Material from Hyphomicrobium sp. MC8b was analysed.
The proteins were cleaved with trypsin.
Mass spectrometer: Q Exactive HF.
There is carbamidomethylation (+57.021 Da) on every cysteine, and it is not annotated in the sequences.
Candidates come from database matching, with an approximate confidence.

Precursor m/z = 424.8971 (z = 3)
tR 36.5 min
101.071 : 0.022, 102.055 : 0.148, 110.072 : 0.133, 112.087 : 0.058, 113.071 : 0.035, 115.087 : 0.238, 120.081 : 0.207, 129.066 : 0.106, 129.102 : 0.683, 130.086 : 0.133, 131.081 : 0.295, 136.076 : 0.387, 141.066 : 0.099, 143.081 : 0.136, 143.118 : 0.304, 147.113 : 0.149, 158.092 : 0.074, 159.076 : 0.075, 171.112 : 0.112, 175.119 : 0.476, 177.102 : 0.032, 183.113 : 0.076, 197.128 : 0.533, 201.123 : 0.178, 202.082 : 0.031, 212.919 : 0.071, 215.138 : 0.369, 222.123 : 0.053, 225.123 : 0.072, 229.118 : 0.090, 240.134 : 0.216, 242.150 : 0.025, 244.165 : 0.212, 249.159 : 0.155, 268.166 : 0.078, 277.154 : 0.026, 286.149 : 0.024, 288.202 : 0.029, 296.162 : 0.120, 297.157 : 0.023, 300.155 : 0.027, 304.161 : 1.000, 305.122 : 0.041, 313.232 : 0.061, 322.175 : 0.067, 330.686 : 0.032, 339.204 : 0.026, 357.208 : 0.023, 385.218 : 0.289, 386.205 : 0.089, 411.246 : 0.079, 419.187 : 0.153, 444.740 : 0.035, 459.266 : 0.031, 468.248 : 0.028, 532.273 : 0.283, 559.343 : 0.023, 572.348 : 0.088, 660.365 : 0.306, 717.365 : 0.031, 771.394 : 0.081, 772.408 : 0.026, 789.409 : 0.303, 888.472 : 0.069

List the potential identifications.
ELAAVEKLDER
Estimated confidence: 99%

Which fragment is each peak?
102.055: a1; 112.087: R-NH3 immonium; 158.092: y1-NH3; 175.119: y1; 215.138: a2; 225.123: b2-H2O; 242.150: int. AAV; 286.149: y2-H2O; 296.162: b3-H2O; 300.155: int. AVE; 304.161: y2; 322.175: y5-NH3++; 330.686: y5++; 386.205: y6-H2O++; 419.187: y3; 444.740: y7++; 532.273: y4; 660.365: y5; 771.394: y6-H2O; 789.409: y6; 888.472: y7

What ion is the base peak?
The peak at m/z 304.161 is assigned to y2, which represents the last 2 residues (ER), charge 1+.

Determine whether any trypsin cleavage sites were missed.
1; cleavage was missed after K7.

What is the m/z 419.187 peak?
The annotation at m/z 419.187 is y3, which stands for the last 3 residues (DER), charge 1+.